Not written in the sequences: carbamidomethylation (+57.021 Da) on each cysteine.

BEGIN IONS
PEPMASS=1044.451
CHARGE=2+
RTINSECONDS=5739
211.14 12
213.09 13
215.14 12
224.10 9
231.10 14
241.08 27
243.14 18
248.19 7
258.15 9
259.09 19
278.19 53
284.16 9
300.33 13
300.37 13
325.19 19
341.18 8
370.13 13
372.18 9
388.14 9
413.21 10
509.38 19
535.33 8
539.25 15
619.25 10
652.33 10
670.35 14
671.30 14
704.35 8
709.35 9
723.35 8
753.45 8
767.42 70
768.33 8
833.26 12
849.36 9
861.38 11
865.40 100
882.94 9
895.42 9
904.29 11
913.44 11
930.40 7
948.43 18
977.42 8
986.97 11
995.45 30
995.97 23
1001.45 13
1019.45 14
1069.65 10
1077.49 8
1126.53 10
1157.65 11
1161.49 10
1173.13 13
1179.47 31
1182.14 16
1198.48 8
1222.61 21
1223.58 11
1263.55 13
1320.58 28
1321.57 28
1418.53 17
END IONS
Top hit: GSPVSEIGWET[Phospho]PPPES[Phospho]PR[Label:13C(6)]
Match confidence: confident, 99%
Modifications: phosphorylation on T11, phosphorylation on S16 and a heavy SILAC label on R18
Theoretical neutral mass: 2086.8745 Da
Bonds covered: 7 of 17
Source protein: Beta-1-syntrophin (SNTB1, Q13884)
Location: 204-221
Protein's organism: Homo sapiens
Residues the ladder does not order: G1-V4, S5-I7, G8-W9, E10-T11, P14-S16, P17-R18
Peak identities: y2 +PR[Label:13C(6)] at 278.19; y5 +PES[Phospho] at 671.30; y6 +P at 768.33; y7 +P at 865.40; y11 at 1418.53; b4 at 341.18; b7 +SEI at 670.35; b9 +GW at 913.44; y7-H3PO4 at 767.42; y8-H3PO4 at 948.43; y9-H3PO4 at 1077.49; y10-H3PO4 at 1263.55; y11-H3PO4 at 1320.58; b3-H2O at 224.10; b6-H2O at 539.25; b7-H2O at 652.33; b8-H2O at 709.35; b9-H2O at 895.42; parent-H3PO4^2+ at 995.45; internal EI-CO at 215.14; internal EI at 243.14; internal SPV at 284.16; internal PVSE at 413.21

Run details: The biological material was derived from Homo sapiens. Sample details: strain: Jurkat (CD22BBz CAR clone) co-incubated with NALM6; material: cells; time: 15 min co-incubation; extract: phosphopeptides (TiO2 and Fe-NTA enrichment); fraction: high pH fraction 11. Proteolysis: trypsin. MS2 spectra: HCD, acquired on Q Exactive HF-X.